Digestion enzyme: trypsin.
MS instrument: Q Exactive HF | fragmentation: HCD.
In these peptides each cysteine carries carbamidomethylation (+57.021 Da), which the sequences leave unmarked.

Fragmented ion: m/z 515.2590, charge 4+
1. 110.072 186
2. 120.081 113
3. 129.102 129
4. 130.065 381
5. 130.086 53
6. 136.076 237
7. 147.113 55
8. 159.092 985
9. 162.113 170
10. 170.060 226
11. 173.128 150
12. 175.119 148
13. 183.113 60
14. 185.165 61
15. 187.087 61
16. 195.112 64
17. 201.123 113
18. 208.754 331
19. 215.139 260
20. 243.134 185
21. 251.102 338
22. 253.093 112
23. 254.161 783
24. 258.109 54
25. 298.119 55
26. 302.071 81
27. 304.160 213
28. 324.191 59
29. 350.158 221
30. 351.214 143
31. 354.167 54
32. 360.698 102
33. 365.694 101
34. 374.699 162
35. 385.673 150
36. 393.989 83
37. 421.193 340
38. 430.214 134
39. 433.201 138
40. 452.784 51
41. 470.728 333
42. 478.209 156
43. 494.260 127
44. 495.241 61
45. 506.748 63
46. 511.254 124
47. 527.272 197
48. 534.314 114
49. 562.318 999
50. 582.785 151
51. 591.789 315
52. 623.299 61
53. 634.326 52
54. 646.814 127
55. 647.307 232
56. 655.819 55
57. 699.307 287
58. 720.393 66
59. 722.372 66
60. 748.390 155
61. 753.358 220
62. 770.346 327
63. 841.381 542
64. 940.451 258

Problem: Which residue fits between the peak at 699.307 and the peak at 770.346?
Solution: Taking the difference yields 71.039, in agreement with alanine (A), residue mass 71.037.

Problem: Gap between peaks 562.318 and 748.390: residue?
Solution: The peaks are 186.072 apart, matching tryptophan (W) with residue mass 186.079.

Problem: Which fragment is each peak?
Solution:
mz,ion
110.072,imm(H)
159.092,imm(W)
175.119,y1
195.112,PP internal
215.139,EI-CO internal
243.134,EI internal
254.161,b2
258.109,QE internal
304.160,y2
350.158,y5++
351.214,b3
365.694,b6-H2O++
374.699,b6++
385.673,y6++
421.193,y7++
430.214,b7-NH3++
433.201,y3
470.728,y8++
527.272,y9++
534.314,a5
562.318,b5
582.785,y10-H2O++
591.789,y10++
646.814,y11-H2O++
647.307,y11-NH3++
655.819,y11++
699.307,y5
720.393,a6
748.390,b6
770.346,y6
841.381,y7
940.451,y8

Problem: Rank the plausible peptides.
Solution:
  RPPPNWQEIVAAHEEER (almost certain)

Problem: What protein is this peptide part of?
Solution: Zinc finger CCCH domain-containing protein 12 (At1g32360, Q9LQM3), residues 122 to 138; number of other genes with the same peptide: 2.